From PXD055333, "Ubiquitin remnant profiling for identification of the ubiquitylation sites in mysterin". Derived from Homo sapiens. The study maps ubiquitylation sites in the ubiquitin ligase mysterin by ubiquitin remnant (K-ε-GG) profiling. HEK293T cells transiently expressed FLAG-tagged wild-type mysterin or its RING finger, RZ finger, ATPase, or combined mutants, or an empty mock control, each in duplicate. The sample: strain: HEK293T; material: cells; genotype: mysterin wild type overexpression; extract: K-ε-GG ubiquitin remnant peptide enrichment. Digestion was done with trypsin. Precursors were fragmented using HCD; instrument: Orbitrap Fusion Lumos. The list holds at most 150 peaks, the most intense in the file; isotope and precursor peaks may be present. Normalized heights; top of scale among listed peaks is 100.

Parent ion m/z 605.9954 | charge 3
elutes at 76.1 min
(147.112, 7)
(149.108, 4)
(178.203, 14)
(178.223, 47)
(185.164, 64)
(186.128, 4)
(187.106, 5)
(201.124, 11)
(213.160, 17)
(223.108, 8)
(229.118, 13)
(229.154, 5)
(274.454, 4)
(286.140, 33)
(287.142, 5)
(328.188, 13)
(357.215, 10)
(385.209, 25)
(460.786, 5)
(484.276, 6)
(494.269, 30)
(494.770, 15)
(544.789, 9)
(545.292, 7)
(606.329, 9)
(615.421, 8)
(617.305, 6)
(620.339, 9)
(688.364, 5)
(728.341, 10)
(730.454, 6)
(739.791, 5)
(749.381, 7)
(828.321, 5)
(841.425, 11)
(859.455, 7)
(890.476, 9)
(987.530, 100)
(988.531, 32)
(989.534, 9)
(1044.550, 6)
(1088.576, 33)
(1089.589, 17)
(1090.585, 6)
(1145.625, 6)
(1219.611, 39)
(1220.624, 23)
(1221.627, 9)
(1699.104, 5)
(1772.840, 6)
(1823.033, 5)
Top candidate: VIDLGVMTPC(+57.02)DK(+114.04)ILK
Assignment confidence: 95%
Alternatives: VIDLGVMTPC(+57.02)DKILK(+114.04) (prob. 5%)
Same sequence; the site is what is uncertain.
Mods: carbamidomethylation on C10 and a diglycine remnant of ubiquitin on K12; Elemental formula: C79H138N20O24S2; Precursor error: +0.5 ppm; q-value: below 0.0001; Protein's organism: Homo sapiens; Precursor neutral mass: 1814.964 Da; Residues the ladder does not order: V1-I2, G5-V6, K12-L14
Peaks accounted for (first sequence): {"987.53": "y7", "185.16": "a2", "1219.61": "y9", "286.14": "internal DLG", "1088.58": "y8", "988.53": "y7 isotope", "494.27": "y7++", "385.21": "internal DLGV", "1220.62": "y9 isotope", "213.16": "b2", "1089.59": "y8 isotope", "494.77": "y7++ isotope", "328.19": "b3", "229.12": "internal ID", "841.43": "internal PC(+57.02)DK(+114.04)IL", "201.12": "internal ID-CO", "357.22": "y5-NH3++", "728.34": "internal PC(+57.02)DK(+114.04)I", "989.53": "y7 2nd isotope", "890.48": "y6", "544.79": "y8++", "1221.63": "y9 2nd isotope", "615.42": "y4", "147.11": "y1", "545.29": "y8++ isotope", "1090.59": "y8 2nd isotope", "730.45": "y5", "688.36": "y11++", "287.14": "internal DLG isotope"}